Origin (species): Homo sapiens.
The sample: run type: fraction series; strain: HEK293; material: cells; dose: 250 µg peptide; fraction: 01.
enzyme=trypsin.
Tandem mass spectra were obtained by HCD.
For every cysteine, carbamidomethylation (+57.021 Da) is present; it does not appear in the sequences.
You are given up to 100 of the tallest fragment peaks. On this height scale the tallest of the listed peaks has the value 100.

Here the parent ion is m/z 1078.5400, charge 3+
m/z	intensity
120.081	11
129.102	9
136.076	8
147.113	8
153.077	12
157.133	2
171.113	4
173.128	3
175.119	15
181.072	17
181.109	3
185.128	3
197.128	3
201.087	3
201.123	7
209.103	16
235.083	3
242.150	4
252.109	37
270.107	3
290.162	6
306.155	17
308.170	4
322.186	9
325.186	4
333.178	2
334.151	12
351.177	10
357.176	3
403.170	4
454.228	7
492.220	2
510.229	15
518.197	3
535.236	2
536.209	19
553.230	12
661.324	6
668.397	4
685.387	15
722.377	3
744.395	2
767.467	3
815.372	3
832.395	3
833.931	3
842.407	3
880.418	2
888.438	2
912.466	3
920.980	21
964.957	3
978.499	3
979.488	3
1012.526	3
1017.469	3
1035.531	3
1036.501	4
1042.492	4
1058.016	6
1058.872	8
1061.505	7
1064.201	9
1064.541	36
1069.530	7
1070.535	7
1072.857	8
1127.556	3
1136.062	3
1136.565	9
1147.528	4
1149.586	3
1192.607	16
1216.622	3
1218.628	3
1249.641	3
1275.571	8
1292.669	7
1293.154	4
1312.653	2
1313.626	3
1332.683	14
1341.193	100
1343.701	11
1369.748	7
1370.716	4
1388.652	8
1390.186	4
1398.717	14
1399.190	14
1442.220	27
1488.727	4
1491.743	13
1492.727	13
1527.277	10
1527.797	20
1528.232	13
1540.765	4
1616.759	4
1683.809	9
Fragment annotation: 1341.193 = y_23 2+ | 252.109 = b_2 | 1442.220 = y_25 2+ | 920.980 = y_15 2+ | 181.072 = b_1 | 1192.607 = y_20 2+ | 685.387 = y_11 2+ | 175.119 = y_1 | 1398.717 = y_24 2+ | 1332.683 = y_23-NH3 2+ | 1491.743 = y_26 2+ | 153.077 = a_1 | 553.230 = b_5 | 1527.277 = y_27 2+ | 351.177 = b_3 | 1072.857 = parent-NH3 3+ | 201.123 = internal SI | 1292.669 = y_22 2+ | 1369.748 = y_11 | 1390.186 = y_24-NH3 2+ | 1488.727 = b_14-H2O | 171.113 = internal AV | 1147.528 = b_11-H2O | 832.395 = b_8-H2O | 1136.062 = y_19 2+ | 978.499 = y_16 2+ | 173.128 = internal SI-CO | 357.176 = internal LNE | 1127.556 = y_19-NH3 2+ | 912.466 = y_15-NH3 2+
Top candidate: [Carbamyl]-HAVSDPSILDSLDLNEDEREVLINNINR - 0.90
Calculated monoisotopic mass: 3232.5960 Da
Error: +0.7 ppm
From protein: Eukaryotic translation initiation factor 2 subunit 1 (EIF2S1, P05198)
Species: Homo sapiens
Precursor neutral mass: 3232.598 Da